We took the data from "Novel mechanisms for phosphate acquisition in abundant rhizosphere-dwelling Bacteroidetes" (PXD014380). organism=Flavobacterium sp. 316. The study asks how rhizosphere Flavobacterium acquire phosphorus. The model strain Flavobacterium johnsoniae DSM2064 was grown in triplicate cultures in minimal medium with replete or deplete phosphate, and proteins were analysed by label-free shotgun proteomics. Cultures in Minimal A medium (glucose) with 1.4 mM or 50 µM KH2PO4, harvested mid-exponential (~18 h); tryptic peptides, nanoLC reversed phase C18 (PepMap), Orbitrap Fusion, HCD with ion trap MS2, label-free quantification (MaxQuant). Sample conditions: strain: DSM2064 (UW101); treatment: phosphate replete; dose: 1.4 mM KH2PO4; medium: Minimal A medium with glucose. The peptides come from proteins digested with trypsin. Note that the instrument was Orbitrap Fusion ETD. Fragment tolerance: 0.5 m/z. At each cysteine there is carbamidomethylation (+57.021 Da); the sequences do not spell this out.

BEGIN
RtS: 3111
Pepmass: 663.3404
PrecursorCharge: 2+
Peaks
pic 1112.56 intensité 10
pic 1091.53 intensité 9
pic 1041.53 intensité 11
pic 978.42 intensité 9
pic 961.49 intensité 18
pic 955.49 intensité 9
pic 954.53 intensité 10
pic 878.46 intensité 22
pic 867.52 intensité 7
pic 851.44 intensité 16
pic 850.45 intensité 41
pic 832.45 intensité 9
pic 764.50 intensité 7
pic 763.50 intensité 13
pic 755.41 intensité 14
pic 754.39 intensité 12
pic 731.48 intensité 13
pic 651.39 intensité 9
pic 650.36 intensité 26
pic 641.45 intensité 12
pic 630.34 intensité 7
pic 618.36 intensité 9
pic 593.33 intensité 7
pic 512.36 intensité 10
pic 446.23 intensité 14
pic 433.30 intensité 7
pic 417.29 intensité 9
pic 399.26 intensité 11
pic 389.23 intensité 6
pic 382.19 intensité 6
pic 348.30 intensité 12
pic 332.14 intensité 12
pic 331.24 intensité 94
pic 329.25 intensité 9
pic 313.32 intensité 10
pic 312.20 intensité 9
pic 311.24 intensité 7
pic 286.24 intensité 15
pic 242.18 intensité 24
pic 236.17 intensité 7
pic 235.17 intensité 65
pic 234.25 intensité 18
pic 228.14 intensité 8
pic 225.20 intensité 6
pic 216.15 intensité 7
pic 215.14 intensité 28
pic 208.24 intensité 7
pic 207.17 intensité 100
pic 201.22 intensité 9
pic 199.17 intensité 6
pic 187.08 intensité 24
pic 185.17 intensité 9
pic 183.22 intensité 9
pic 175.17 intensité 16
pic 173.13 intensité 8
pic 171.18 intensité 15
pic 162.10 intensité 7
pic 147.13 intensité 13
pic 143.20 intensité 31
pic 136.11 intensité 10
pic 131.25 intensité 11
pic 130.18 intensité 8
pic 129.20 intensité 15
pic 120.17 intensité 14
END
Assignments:
  147.13 y(1)
  234.25 y(2)
  331.24 y(3)
  446.23 y(4)
  593.33 y(5)
  650.36 y(6)
  763.50 y(7)
  382.19 y(7)++
  850.45 y(8)
  1091.53 y(10)
  235.17 b(2)
  348.30 b(3)
  129.20 y(1)-H2O
  832.45 y(8)-H2O
  961.49 y(9)-NH3
  207.17 a(2)
  978.42 y(9) or b(9)-NH3
  120.17 F immonium
  651.39 y(6) isotope
  764.50 y(7) isotope
  851.44 y(8) isotope
Best candidate: SFLQSLGFDPSK
Confidence: 0.99
Elemental formula: C61H92N14O19
Calculated monoisotopic mass: 1324.6663 Da
Precursor mass error: -0.1 ppm
Share of listed intensity explained: 51%
Bonds covered: 10 of 11
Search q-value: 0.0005